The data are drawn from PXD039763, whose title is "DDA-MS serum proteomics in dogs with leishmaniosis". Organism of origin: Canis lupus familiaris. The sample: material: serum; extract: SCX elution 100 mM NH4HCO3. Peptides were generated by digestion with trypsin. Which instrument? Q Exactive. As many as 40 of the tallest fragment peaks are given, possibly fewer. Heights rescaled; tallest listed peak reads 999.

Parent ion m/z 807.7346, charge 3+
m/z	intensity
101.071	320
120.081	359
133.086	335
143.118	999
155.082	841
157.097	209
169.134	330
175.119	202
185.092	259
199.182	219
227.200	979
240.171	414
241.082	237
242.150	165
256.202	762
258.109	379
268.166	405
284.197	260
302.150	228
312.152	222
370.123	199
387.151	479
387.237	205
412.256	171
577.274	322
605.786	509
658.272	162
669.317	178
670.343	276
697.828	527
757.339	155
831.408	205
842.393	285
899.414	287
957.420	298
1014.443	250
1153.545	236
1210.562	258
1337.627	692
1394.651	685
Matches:
1. LLQEEFPGIPSPVDAAVEC[Carbamidomethyl]H[Carbamidomethyl]R (doubtful)
2. LLQEEFPGIPSPVDAAVE[Carbamidomethyl]C[Carbamidomethyl]HR (doubtful)
The fragments leave the site open.
Assigned peaks for the first candidate:
  175.119 y1
  658.272 y4
  757.339 y5
  899.414 y7
  1014.443 y8
  1210.562 y10
  605.786 y10++
  1394.651 y12
  697.828 y12++
  831.408 y15++
  199.182 a2
  242.150 int(AAV)
  258.109 int(DAA)
  268.166 int(PGI)
  302.150 int(FPG)
  387.151 int(QEE)
  101.071 immonium Q
  120.081 immonium F